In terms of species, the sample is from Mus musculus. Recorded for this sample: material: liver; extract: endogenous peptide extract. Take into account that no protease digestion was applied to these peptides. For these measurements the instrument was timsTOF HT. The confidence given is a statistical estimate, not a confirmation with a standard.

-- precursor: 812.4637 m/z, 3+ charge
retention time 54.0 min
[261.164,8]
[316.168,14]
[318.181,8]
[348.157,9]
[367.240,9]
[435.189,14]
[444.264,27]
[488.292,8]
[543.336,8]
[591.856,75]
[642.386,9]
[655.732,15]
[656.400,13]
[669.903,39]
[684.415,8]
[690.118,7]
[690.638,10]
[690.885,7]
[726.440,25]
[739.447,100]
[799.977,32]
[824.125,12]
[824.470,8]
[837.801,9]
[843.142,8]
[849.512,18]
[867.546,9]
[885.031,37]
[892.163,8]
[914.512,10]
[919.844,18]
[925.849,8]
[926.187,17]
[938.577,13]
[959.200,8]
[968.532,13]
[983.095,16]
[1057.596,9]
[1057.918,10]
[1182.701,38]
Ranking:
#1 GFEHPVAVFLGVPFAKPPLGSLR [high, 99%]
Modifications: none
Elemental formula: C118H179N29O27
Calculated monoisotopic mass: 2434.3525 Da
Error: +6.9 ppm
Bond coverage: 11 of 22
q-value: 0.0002
From protein: Carboxylic ester hydrolase (Ces1b, D3Z5G7)
Position in protein: 42-64
Precursor neutral mass: 2434.369 Da
Residues whose order the peaks leave open: G1-H4, P5-V6, G11-V12, P17-R23
Ions assigned: 316.17 [int(PFA)] | 318.18 [int(AVF)] | 444.26 [int(PFAK)] | 543.34 [y10^2+] | 591.86 [y11^2+] | 669.90 [y13^2+] | 726.44 [y14^2+] | 739.45 [y7] | 799.98 [y15^2+] | 849.51 [y16^2+] | 867.55 [y8] | 885.03 [y17^2+] | 938.58 [y9] | 983.10 [y19^2+] | 1182.70 [y11]